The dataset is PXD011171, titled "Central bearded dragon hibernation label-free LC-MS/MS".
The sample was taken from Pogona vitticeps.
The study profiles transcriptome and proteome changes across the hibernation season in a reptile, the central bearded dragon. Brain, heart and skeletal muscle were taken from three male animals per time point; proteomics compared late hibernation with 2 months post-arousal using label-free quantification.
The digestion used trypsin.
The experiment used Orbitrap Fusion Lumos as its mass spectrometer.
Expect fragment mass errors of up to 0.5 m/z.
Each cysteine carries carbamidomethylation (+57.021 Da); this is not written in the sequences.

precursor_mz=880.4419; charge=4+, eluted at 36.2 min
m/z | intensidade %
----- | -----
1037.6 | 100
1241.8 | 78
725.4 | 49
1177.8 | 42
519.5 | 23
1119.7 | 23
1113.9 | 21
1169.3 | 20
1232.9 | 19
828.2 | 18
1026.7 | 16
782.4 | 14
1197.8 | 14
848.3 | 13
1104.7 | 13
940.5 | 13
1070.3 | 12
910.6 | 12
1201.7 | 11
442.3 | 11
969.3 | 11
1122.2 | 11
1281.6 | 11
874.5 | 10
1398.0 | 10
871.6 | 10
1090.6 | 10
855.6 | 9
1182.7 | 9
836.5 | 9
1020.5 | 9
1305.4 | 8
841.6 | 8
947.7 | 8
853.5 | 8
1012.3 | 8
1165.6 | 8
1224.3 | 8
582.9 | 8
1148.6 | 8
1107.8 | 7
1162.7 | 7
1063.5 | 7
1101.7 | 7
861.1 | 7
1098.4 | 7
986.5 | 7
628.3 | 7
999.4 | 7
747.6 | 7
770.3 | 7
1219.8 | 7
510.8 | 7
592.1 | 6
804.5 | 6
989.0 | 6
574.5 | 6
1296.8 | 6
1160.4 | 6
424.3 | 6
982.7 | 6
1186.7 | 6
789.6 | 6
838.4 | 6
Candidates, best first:
1) TGPTKPTVQQSGVSQQGRVDSSQQPSQPGEPTPK	confident, 99%
Chemical formula: C146H240N46O55; Mass error: -0.3 ppm; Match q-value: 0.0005; Measured neutral mass: 3517.738 Da
Fragment annotation: y4-H2O at 424.3 | y4 at 442.3 | y10^2 at 519.5 | y6 at 628.3 | y7 at 725.4 | b8 at 782.4 | b24^3 or y24^3 at 828.2 | y8-NH3 at 836.5 | b17^2 or y16^2 at 841.6 | y8 at 853.5 | b9 at 910.6 | y9 at 940.5 | b19^2 at 969.3 | y19^2 or y29^3 at 1012.3 | y10-NH3 or b10-H2O at 1020.5 | b20^2 at 1026.7 | y10 at 1037.6 | b21^2 at 1070.3 | b22-H2O^2 at 1104.7 | b22^2 at 1113.9 | y21^2 at 1119.7 | y11-NH3 at 1148.6 | y11 at 1165.6 | y22^2 at 1169.3 | b23^2 at 1177.8 | b12 at 1182.7 | y23^2 at 1197.8 | b24-H2O^2 or y24-NH3^2 at 1232.9 | b24^2 at 1241.8 | y25^2 at 1305.4 | b27^2 at 1398.0